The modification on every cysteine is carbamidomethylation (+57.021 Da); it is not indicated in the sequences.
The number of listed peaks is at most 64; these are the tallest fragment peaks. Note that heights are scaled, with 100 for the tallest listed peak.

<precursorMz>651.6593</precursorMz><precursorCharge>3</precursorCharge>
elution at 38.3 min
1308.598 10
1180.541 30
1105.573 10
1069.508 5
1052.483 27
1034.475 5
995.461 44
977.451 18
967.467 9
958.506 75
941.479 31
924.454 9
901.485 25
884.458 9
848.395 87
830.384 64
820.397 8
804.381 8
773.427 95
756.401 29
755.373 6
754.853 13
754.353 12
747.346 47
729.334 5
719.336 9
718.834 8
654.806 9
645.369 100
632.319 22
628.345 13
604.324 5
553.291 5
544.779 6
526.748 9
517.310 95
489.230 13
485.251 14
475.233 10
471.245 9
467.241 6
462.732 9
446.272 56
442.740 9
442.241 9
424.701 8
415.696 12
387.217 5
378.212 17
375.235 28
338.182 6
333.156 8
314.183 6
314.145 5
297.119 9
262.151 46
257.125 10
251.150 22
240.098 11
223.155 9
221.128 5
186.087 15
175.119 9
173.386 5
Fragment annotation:
y1	175.119
internal-GQ	186.087
a2	223.155
b2	251.150
internal-QQ	257.125
y2	262.151
internal-GQQ	314.145
y6-H2O^2	314.183
internal-FGQ	333.156
b3	338.182
y3	375.235
y7-H2O^2	378.212
y7^2	387.217
b7-H2O^2	415.696
b7^2	424.701
y8-H2O^2	442.241
y8-H2O^2 13C	442.740
y4	446.272
b4-H2O	467.241
y9-NH3^2	471.245
b4	485.251
b8-H2O^2	489.230
y5	517.310
b9^2	526.748
y10-NH3^2	544.779
y10^2	553.291
a5	604.324
y6-NH3	628.345
b5	632.319
y6	645.369
b11^2	654.806
b12^2	718.834
b12^2 13C	719.336
b6-H2O	729.334
b6	747.346
b13^2	754.353
b13^2 13C	754.853
y7-NH3	756.401
y7	773.427
a7	820.397
b7-H2O	830.384
b7	848.395
y8-NH3	884.458
y8	901.485
y9-NH3	941.479
y9	958.506
a8	967.467
b8-H2O	977.451
b8	995.461
b9-H2O	1034.475
b9	1052.483
y10	1105.573
b10	1180.541
b11	1308.598
Sequence: HLSFFDTFGQQQAAISR [99%]
Modified residues: none
Chemical formula: C88H129N25O26
Theoretical neutral mass: 1951.9541 Da
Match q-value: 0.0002
Taxon: Ferrimicrobium acidiphilum
Observed mass: 1951.956 Da
Order not shown by the fragments: H1-L2

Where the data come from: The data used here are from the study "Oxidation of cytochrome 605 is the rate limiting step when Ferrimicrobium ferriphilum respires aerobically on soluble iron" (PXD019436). Material from Ferrimicrobium acidiphilum DSM 19497 was analysed. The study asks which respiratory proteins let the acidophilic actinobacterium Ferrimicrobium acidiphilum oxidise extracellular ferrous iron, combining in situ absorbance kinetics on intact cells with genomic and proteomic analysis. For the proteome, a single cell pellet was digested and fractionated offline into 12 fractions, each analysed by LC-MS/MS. Proteolysis was carried out with trypsin. Mass spectrometer: Orbitrap Fusion. Fragmentation method: HCD.